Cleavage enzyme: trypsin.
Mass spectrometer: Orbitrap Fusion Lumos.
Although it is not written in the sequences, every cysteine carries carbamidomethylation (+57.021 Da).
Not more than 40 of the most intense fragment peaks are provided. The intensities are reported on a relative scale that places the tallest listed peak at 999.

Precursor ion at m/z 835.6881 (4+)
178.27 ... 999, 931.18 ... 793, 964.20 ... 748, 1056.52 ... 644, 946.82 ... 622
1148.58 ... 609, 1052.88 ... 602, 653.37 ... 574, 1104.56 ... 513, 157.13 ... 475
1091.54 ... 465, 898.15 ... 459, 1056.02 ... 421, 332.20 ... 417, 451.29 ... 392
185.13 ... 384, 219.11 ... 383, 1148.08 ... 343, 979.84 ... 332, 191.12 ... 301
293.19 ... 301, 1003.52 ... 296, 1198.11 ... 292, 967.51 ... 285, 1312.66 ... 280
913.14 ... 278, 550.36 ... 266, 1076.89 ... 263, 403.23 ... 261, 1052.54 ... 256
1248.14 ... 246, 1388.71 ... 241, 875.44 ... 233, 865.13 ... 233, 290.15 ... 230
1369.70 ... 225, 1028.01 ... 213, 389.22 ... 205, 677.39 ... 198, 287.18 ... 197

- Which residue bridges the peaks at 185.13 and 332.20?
  That is a gap of 147.07, so it matches phenylalanine (F) (residue mass 147.07).

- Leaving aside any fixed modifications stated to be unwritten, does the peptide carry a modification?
  Negative.

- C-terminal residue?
  Lysine, K.

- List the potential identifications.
  IAFAVTLETVLAGHENWVNAVHWQPVFYK
How sure: 0.99
Alternatives: none

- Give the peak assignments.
  1056.52 (y(17)++ isotope) | 946.82 (y(24)+++) | 1148.58 (y(19)++ isotope) | 1052.88 (y(27)+++ isotope) | 653.37 (y(5)+) | 1104.56 (y(8)+) | 157.13 (a(2)+) | 1091.54 (y(18)++) | 1056.02 (y(17)++) | 332.20 (b(3)+) | 185.13 (b(2)+) | 219.11 (internal AF) | 1148.08 (y(19)++) | 979.84 (y(25)+++) | 191.12 (internal AF-CO) | 1003.52 (y(26)+++) | 967.51 (y(7)+) | 1312.66 (y(22)++) | 913.14 (y(23)+++) | 403.23 (b(4)+) | 1052.54 (y(27)+++) | 1248.14 (y(21)++) | 1388.71 (y(11)+) | 875.44 (y(22)+++) | 290.15 (internal AFA) | 389.22 (internal AFAV)

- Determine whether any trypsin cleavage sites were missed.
  No missed cleavages.